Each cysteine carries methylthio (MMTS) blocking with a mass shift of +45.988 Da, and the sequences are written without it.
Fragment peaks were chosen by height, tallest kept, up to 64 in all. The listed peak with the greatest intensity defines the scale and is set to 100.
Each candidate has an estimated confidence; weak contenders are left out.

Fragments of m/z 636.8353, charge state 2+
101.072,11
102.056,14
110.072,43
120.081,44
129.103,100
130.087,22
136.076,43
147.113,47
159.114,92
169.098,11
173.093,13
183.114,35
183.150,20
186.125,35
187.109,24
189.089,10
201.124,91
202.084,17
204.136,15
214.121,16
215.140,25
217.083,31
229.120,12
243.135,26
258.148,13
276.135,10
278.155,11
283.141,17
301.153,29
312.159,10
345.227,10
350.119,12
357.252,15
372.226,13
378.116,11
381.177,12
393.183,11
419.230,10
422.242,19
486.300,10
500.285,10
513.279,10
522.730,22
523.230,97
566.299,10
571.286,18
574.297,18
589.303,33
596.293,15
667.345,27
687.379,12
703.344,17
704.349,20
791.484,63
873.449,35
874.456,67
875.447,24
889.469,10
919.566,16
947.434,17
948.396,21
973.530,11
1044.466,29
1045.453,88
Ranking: {"VSNVGLNPVDMK": "99%"}
Chemical formula: C54H93N15O18S | Calculated monoisotopic mass: 1271.6544 Da | Mass error: +1.3 ppm | Intensity explained: 30% | Bond coverage: 8 of 11 | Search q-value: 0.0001 | From protein: Protein AST1 (AST1, P35183) | Residues: 83-94 | Taxon: Saccharomyces cerevisiae | Precursor neutral mass: 1271.656 Da | Order not fixed by the main ion series: V1-S2, G5-L6, P8-V9
Peaks accounted for: [(147.113, "y1"), (278.155, "y2"), (393.183, "y3"), (589.303, "y5"), (703.344, "y6"), (873.449, "y8"), (187.109, "b2"), (301.153, "b3"), (129.103, "y1-H2O"), (130.087, "y1-NH3"), (571.286, "y5-H2O"), (169.098, "b2-H2O"), (283.141, "b3-H2O"), (667.345, "b7-NH3"), (159.114, "a2"), (312.159, "internal-PVD")]

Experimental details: The sample was prepared from Saccharomyces cerevisiae. The sample: material: mitochondria; method: Orbitrap Exploris 480, DDA positive mode. Protease for the digest: trypsin.